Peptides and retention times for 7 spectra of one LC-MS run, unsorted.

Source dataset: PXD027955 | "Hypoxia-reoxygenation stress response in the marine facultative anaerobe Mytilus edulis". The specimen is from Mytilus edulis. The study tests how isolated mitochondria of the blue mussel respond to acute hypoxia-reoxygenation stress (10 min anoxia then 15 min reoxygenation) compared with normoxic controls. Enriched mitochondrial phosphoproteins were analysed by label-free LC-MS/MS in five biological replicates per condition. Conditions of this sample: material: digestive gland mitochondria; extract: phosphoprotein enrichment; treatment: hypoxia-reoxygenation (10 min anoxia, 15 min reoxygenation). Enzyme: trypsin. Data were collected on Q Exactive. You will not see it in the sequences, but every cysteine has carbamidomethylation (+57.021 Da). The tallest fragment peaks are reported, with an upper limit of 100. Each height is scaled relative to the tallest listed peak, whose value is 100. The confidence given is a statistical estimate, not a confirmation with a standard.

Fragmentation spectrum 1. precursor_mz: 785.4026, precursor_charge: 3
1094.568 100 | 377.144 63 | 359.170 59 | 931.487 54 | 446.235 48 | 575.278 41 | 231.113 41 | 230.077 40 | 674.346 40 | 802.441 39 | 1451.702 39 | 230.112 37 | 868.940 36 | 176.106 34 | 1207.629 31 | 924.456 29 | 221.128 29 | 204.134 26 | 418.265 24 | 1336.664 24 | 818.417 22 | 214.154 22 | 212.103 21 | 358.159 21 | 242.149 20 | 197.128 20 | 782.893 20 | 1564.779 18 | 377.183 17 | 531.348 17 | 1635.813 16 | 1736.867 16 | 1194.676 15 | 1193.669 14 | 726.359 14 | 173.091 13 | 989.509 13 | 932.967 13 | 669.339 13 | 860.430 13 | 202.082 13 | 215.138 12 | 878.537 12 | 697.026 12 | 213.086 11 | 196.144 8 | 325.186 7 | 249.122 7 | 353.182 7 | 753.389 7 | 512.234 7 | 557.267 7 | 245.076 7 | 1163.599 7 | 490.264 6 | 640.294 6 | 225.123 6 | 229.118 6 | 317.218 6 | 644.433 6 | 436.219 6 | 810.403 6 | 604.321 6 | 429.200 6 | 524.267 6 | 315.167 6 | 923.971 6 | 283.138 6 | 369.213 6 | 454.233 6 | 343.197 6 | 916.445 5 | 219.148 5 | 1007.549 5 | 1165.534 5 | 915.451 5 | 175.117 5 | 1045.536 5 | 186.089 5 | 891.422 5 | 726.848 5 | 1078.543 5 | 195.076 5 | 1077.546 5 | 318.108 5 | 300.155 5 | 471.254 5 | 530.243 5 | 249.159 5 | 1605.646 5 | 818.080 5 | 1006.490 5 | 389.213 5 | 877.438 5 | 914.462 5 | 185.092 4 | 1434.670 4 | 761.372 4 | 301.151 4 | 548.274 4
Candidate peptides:
#1 FTQIQTALDELYEKVEGGQGK 99%
Matched peaks: 359.170: b3-H2O, 931.487: y9, 446.235: y5, 575.278: y6, 231.113: b2-H2O, 674.346: y7, 802.441: y8, 1451.702: y13, 230.112: int. TQ, 868.940: y16++, 1207.629: y11, 924.456: y17-NH3++, 221.128: a2, 204.134: y2, 1336.664: y12, 818.417: y15++, 214.154: int. QI-CO, 212.103: int. TQ-H2O, 358.159: int. LDE, 242.149: int. QI, 782.893: y14++, 1564.779: y14, 377.183: b3, 1635.813: y15, 1736.867: y16, 726.359: y13++, 173.091: int. TA, 989.509: y18++, 932.967: y17++, 860.430: y16-NH3++, 325.186: int. TQI-H2O, 249.122: b2, 557.267: y6-H2O, 245.076: int. DE, 490.264: b4, 229.118: int. LD, 604.321: y11++, 429.200: int. ALDE, 315.167: y3-NH3, 923.971: y17-H2O++, 283.138: int. QTA-H2O, 343.197: int. TQI, 186.089: int. GQ, 300.155: int. ALD, 471.254: int. TQIQ, 389.213: y4, 914.462: y9-NH3, 1434.670: y13-NH3, 301.151: int. QTA
RT (min): 138.9

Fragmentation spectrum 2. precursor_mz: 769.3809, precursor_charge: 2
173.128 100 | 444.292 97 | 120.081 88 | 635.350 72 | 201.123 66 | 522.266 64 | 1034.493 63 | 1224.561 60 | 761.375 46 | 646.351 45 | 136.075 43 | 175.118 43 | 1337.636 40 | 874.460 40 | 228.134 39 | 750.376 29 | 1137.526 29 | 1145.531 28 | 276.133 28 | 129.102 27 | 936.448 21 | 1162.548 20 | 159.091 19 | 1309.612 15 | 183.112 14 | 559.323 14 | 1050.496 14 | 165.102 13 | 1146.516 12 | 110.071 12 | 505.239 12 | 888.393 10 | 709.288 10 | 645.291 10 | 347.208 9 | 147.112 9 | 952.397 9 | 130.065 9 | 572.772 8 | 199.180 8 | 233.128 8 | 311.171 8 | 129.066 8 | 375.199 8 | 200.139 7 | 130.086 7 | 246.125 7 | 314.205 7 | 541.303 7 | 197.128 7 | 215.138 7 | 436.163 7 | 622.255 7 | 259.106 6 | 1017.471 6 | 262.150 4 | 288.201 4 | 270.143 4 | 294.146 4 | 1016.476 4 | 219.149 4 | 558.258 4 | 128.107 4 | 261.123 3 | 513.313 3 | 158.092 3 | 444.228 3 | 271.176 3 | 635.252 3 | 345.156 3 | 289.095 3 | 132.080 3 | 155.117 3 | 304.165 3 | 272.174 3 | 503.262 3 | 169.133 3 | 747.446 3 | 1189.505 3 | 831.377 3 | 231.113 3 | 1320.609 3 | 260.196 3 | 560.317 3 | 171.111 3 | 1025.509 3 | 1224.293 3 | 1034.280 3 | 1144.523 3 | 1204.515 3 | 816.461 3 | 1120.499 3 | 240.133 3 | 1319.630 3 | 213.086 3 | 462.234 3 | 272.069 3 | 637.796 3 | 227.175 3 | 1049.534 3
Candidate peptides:
#1 TVISSNWDLPYSR 90%
Matched peaks: 173.128: a2, 635.350: y5, 201.123: b2, 522.266: y4, 1224.561: y10, 136.075: imm Y, 175.118: y1, 1337.636: y11, 750.376: y6, 1137.526: y9, 936.448: y7, 159.091: imm W, 183.112: b2-H2O, 1050.496: y8, 505.239: y4-NH3, 233.128: int. PY-CO, 314.205: b3, 262.150: y2, 261.123: int. PY, 158.092: y1-NH3, 1320.609: y11-NH3, 1120.499: y9-NH3, 1319.630: y11-H2O
RT (min): 96.5

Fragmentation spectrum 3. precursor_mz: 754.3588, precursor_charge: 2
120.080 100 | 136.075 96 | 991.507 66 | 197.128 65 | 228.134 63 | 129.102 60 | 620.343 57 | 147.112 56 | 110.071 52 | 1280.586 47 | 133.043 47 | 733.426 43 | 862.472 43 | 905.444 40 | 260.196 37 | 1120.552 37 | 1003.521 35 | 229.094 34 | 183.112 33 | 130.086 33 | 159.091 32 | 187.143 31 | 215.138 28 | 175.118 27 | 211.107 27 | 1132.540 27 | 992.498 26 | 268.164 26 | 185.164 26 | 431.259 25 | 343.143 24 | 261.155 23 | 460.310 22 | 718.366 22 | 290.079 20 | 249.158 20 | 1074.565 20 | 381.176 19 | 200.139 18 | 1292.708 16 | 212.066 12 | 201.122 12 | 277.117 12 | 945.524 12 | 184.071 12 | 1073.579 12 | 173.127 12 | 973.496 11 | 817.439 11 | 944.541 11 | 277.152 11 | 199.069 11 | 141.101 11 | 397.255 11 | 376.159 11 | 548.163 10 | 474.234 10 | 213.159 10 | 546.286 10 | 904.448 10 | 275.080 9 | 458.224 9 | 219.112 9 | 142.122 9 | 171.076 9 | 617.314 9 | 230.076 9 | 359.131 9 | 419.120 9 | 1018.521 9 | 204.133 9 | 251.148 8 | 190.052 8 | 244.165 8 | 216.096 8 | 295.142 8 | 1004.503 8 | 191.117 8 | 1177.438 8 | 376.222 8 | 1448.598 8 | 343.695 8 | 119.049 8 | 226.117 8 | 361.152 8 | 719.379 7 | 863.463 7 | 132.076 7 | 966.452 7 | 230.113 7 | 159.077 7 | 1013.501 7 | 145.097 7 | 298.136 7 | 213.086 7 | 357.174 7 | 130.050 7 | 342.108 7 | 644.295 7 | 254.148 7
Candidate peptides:
#1 LNCEEEICSILK 99%
Matched peaks: 991.507: y8, 228.134: b2, 129.102: y1-H2O, 620.343: y5, 147.112: y1, 1280.586: y10, 133.043: imm C(cam), 733.426: y6, 862.472: y7, 260.196: y2, 1120.552: y9, 130.086: y1-NH3, 211.107: b2-NH3, 343.143: int. ICS-H2O, 460.310: y4, 200.139: a2, 973.496: y8-H2O, 548.163: int. CEEE, 474.234: int. ICSI, 419.120: int. CEE, 361.152: int. ICS
RT (min): 98.0

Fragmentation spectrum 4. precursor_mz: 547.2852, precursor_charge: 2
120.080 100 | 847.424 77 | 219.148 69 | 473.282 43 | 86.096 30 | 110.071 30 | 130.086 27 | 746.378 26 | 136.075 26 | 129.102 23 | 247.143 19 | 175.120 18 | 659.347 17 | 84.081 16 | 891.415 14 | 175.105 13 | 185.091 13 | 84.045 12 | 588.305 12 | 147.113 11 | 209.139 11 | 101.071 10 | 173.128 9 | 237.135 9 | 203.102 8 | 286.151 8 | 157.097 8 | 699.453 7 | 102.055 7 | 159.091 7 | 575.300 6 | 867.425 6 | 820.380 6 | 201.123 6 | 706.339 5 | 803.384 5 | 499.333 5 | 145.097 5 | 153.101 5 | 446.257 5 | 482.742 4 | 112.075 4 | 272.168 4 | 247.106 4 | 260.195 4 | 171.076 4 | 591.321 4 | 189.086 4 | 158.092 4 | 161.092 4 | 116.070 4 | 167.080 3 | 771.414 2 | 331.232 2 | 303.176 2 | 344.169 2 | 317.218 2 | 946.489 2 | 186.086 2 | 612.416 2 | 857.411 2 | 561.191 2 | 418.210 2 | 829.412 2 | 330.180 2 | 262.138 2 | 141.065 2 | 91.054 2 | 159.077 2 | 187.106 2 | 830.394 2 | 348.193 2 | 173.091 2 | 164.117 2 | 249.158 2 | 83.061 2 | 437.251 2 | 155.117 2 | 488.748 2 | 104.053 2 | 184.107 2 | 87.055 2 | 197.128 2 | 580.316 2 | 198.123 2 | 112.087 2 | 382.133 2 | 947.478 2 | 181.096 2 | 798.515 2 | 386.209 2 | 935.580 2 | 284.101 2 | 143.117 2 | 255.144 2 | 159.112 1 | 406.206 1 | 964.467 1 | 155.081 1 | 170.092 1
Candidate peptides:
#1 FVTSADGIQR 99%
Matched peaks: 120.080: imm F, 847.424: y8, 219.148: a2, 473.282: y4, 86.096: imm L/I, 746.378: y7, 247.143: b2, 175.120: y1, 659.347: y6, 84.045: imm Q-NH3, 588.305: y5, 101.071: imm Q, 173.128: int. VT-CO, 286.151: y2-NH3, 201.123: int. VT, 171.076: int. TS-H2O, 189.086: int. TS, 158.092: y1-NH3, 161.092: int. TS-CO, 303.176: y2, 946.489: y9, 829.412: y8-H2O, 330.180: y6++, 141.065: int. SA-H2O, 159.077: int. SA, 830.394: y8-NH3, 348.193: b3, 112.087: imm R-NH3
RT (min): 49.0

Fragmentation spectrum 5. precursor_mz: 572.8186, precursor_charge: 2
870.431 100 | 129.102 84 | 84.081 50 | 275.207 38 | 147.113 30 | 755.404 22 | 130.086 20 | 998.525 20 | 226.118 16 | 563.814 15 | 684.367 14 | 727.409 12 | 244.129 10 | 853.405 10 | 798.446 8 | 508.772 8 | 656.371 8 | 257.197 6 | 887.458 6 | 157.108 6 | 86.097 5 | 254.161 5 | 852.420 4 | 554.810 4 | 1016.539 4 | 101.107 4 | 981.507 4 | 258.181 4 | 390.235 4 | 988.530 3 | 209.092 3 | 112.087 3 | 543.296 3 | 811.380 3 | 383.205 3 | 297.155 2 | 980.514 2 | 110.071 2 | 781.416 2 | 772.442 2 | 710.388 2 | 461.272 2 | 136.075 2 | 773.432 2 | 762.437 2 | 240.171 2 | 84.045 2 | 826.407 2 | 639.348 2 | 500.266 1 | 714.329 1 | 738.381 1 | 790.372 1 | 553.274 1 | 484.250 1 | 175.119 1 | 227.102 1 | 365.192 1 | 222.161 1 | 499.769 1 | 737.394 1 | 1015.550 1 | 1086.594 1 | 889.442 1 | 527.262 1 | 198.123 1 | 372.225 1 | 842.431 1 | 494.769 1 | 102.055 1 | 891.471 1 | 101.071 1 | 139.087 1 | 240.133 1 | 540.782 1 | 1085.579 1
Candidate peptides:
#1 RPETSLADKK 99%
Matched peaks: 870.431: b8, 129.102: y1-H2O, 84.081: imm K-NH3, 275.207: y2, 147.113: y1, 755.404: b7, 130.086: y1-NH3, 998.525: b9, 563.814: precursor-H2O++, 684.367: b6, 727.409: a7, 244.129: int. DK, 853.405: b8-NH3, 656.371: a6, 257.197: y2-H2O, 86.097: imm L/I, 254.161: b2, 852.420: b8-H2O, 101.107: imm K, 981.507: b9-NH3, 258.181: y2-NH3, 390.235: y3, 988.530: y9, 209.092: int. PE-H2O, 112.087: imm R-NH3, 383.205: b3, 980.514: b9-H2O, 461.272: y4, 762.437: y7, 84.045: imm E-H2O, 500.266: b9++ 13C, 738.381: b7-NH3, 553.274: b5-H2O, 484.250: b4, 227.102: int. PE, 365.192: b3-H2O, 499.769: b9++, 737.394: b7-H2O, 372.225: y3-H2O, 842.431: a8, 494.769: y9++, 102.055: imm E, 891.471: y8
RT (min): 11.6

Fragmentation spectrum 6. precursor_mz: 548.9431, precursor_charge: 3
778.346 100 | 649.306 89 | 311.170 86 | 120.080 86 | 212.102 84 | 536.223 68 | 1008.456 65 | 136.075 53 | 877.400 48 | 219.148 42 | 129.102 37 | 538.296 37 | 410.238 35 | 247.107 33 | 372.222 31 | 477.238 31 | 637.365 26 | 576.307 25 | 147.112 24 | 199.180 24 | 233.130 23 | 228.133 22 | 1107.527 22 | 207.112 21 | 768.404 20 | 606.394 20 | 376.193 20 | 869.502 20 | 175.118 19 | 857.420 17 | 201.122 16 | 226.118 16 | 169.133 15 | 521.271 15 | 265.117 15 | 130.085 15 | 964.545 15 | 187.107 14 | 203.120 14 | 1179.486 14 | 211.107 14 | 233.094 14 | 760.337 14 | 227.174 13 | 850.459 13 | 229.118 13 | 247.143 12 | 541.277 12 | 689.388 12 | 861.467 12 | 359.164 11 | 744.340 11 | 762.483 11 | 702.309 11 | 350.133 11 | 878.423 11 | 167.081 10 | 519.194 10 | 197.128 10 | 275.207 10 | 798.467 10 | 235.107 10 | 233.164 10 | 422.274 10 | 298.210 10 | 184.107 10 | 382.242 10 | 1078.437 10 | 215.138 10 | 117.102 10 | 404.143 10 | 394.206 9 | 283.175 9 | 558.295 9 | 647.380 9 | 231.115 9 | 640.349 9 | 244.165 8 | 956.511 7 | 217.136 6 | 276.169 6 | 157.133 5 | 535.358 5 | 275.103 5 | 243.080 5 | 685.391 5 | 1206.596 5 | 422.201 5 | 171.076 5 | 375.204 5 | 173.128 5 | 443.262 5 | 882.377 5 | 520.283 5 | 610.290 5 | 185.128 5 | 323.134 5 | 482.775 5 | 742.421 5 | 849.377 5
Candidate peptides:
#1 VQPNVVMVELCNSR 99%
Matched peaks: 778.346: y6, 649.306: y5, 311.170: int. PNV, 536.223: y4, 1008.456: y8, 538.296: b5, 410.238: int. PNVV, 637.365: b6, 228.133: b2, 1107.527: y9, 768.404: b7, 376.193: y3, 175.118: y1, 521.271: b5-NH3, 211.107: b2-NH3, 760.337: y6-H2O, 541.277: int. PNVVM, 359.164: y3-NH3, 519.194: y4-NH3, 640.349: int. PNVVMV, 1206.596: y10, 422.201: b4-NH3, 520.283: b5-H2O
RT (min): 87.4

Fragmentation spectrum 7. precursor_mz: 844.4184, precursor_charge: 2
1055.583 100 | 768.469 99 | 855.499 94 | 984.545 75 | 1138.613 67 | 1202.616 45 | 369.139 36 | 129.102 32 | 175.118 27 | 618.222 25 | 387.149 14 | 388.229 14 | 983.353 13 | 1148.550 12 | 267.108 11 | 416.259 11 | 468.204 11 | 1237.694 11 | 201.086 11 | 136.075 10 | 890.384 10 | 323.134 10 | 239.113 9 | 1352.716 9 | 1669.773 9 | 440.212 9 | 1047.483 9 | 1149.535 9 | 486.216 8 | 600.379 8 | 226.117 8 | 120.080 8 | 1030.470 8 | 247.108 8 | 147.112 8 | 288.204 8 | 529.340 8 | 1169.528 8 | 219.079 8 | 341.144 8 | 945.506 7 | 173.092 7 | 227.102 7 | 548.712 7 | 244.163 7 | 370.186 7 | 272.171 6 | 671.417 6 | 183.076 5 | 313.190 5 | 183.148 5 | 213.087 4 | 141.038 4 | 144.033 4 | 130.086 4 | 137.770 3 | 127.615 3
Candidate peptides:
#1 EAADVM(+15.99)AESPAAIQLR 99%
Matched peaks: 1055.583: y10, 768.469: y7, 855.499: y8, 984.545: y9, 1138.613: y11-CH4SO, 1202.616: y11, 369.139: b4-H2O, 175.118: y1, 387.149: b4, 416.259: y3, 468.204: b5-H2O, 201.086: b2, 1352.716: y13-CH4SO, 486.216: b5, 600.379: y5, 247.108: int. VM(+15.99), 288.204: y2, 529.340: y4, 219.079: int. M(+15.99)A, 173.092: a2, 671.417: y6, 183.076: b2-H2O
RT (min): 76.2